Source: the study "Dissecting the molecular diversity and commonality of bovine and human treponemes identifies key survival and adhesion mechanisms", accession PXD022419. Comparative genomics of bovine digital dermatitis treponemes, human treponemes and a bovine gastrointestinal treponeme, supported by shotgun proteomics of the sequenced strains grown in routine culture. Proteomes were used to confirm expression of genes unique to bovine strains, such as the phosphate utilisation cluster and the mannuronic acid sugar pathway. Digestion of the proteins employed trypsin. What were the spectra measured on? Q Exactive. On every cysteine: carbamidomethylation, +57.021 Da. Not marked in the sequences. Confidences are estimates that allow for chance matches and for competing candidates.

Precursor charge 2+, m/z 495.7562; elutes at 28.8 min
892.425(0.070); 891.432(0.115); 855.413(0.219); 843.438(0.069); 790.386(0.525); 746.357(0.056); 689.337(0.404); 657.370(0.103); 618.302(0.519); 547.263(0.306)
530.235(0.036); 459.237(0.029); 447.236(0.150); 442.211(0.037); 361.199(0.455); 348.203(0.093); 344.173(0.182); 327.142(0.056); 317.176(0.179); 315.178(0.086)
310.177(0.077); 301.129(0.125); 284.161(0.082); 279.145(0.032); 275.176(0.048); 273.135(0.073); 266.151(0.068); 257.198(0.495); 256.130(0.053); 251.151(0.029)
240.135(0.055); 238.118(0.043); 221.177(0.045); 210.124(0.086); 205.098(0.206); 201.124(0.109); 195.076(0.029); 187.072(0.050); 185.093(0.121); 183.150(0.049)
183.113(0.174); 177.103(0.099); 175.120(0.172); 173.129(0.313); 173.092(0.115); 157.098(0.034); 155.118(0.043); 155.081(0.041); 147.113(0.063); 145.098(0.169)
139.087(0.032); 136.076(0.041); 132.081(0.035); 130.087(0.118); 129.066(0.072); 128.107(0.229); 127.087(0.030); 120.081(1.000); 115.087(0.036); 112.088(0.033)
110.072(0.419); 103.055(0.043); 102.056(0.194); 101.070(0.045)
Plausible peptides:
1) VTTAAGEWR	99%
Mods: none | Elemental formula: C43H67N13O14 | Intensity explained: 40% | Bonds covered: 7 of 8 | Source protein: Lipoprotein (HMPREF9195_01319, A0AA87NMA6) | Measured neutral mass: 989.498 Da
Assignments:
892.425(0.070) ?; 891.432(0.115) y8; 855.413(0.219) ?; 843.438(0.069) ?; 790.386(0.525) y7; 746.357(0.056) ?; 689.337(0.404) y6; 657.370(0.103) ?; 618.302(0.519) y5; 547.263(0.306) y4
530.235(0.036) y4-NH3; 459.237(0.029) ?; 447.236(0.150) ?; 442.211(0.037) ?; 361.199(0.455) y2; 348.203(0.093) ?; 344.173(0.182) y2-NH3; 327.142(0.056) ?; 317.176(0.179) ?; 315.178(0.086) ?
310.177(0.077) ?; 301.129(0.125) ?; 284.161(0.082) b3-H2O; 279.145(0.032) ?; 275.176(0.048) ?; 273.135(0.073) ?; 266.151(0.068) ?; 257.198(0.495) ?; 256.130(0.053) ?; 251.151(0.029) ?
240.135(0.055) ?; 238.118(0.043) ?; 221.177(0.045) ?; 210.124(0.086) ?; 205.098(0.206) ?; 201.124(0.109) b2; 195.076(0.029) ?; 187.072(0.050) ?; 185.093(0.121) ?; 183.150(0.049) ?
183.113(0.174) b2-H2O; 177.103(0.099) ?; 175.120(0.172) y1; 173.129(0.313) a2; 173.092(0.115) ?; 157.098(0.034) ?; 155.118(0.043) ?; 155.081(0.041) ?; 147.113(0.063) ?; 145.098(0.169) ?
139.087(0.032) ?; 136.076(0.041) ?; 132.081(0.035) ?; 130.087(0.118) ?; 129.066(0.072) ?; 128.107(0.229) ?; 127.087(0.030) ?; 120.081(1.000) ?; 115.087(0.036) ?; 112.088(0.033) R-NH3 immonium
110.072(0.419) ?; 103.055(0.043) ?; 102.056(0.194) E immonium; 101.070(0.045) ?